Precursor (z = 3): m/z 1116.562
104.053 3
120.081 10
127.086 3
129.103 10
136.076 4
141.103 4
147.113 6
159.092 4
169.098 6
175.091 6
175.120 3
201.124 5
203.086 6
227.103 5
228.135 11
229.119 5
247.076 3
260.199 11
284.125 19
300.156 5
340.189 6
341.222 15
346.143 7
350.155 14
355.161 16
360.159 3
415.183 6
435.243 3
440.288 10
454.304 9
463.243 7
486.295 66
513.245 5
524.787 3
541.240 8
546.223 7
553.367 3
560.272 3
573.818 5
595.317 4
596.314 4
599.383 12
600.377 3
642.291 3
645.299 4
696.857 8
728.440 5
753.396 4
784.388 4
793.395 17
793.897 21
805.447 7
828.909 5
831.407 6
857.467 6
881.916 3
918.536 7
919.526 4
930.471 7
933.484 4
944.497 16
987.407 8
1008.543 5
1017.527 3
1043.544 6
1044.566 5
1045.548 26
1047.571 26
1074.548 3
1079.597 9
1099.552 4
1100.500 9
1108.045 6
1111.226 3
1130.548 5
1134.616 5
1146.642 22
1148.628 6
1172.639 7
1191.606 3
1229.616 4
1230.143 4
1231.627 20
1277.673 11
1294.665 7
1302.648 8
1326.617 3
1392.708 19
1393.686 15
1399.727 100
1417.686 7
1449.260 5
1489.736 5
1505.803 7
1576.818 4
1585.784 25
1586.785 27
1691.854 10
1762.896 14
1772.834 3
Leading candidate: AMFIVSRLEVMDLADAPADAWTSEELPELK
ID confidence: near certain
Source protein: Isoleucine--tRNA ligase (ileS, Q72AR5) | Position in protein: 866-895 | Neutral mass: 3346.664 Da | Stretches of unproven order: A1-M2, S6-R7, P27-E28
Assignments: 104.053: immonium M; 120.081: immonium F; 129.103: y1-H2O; 141.103: internal AP-CO; 147.113: y1; 159.092: immonium W; 169.098: internal AP; 175.091: a2; 201.124: internal EV-CO; 203.086: b2; 227.103: internal PE; 229.119: internal EV; 247.076: internal MD; 260.199: y2; 284.125: internal DAP; 300.156: internal DLA; 340.189: internal ELP; 346.143: internal VMD; 350.155: b3; 355.161: internal ADAP; 360.159: internal EVM; 415.183: internal DLAD; 435.243: a4; 463.243: b4; 486.295: y4; 541.240: internal PADAW; 573.818: b10^2+; 599.383: y5; 642.291: internal PADAWT; 696.857: b12^2+; 753.396: b13^2+; 784.388: y14-H2O^2+; 793.395: y14^2+; 793.897: y14^2+ isotope; 805.447: b7; 828.909: y15^2+; 857.467: y7; 918.536: b8; 930.471: b17^2+; 944.497: y8; 1045.548: y9; 1047.571: b9; 1146.642: b10; 1231.627: y10; 1277.673: b11; 1302.648: y11; 1392.708: b12; 1393.686: y25^2+; 1417.686: y12; 1505.803: b13; 1576.818: b14; 1585.784: y14; 1586.785: y14 isotope; 1691.854: b15; 1762.896: b16

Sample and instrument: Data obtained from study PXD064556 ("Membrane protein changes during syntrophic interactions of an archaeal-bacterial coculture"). Species listed for the study: Nitratidesulfovibrio vulgaris str. Hildenborough and Methanococcus maripaludis S2. Experimental condition: material: whole cells; medium: CCMA medium, anaerobic, 37 °C; time: stationary phase. The peptides result from digestion with trypsin. Peptides were fragmented with HCD and the spectra were recorded on Orbitrap Exploris 480.